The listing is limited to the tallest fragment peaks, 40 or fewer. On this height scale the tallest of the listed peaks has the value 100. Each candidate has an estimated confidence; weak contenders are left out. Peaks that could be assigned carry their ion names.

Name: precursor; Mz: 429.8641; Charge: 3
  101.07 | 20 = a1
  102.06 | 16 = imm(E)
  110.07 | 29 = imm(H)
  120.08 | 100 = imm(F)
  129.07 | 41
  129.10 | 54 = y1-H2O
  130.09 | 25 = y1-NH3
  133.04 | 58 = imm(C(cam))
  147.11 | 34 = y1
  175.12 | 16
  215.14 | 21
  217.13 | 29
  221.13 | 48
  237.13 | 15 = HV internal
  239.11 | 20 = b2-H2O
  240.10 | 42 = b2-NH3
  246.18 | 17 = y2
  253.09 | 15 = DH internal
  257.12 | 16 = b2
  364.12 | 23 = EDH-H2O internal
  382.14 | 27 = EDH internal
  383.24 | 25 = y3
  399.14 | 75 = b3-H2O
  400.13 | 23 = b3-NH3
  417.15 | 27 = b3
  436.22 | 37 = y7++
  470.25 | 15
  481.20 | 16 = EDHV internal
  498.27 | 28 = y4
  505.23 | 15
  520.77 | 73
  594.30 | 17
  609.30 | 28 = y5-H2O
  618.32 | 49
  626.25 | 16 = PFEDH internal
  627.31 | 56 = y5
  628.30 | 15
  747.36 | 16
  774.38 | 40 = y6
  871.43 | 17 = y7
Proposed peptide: QQC[+57.0215]PFEDHVK
Conf.: 99%
Next best: nothing close
Elemental formula: C55H82N16O18S
Calculated monoisotopic mass: 1286.5714 Da
Precursor error: -0.7 ppm
Share of listed intensity explained: 72%
Cleavages seen: 8 of 9
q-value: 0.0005
Species: Homo sapiens
Observed mass: 1286.570 Da
Specificity: one end was not made by the enzyme
Order taken from the database: none

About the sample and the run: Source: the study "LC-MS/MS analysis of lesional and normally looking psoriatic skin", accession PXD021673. The sample was taken from Homo sapiens. The sample: material: healthy skin; clinical group: healthy volunteer. Digestion of the proteins employed trypsin. Tandem mass spectra were obtained on Q Exactive by means of HCD fragmentation.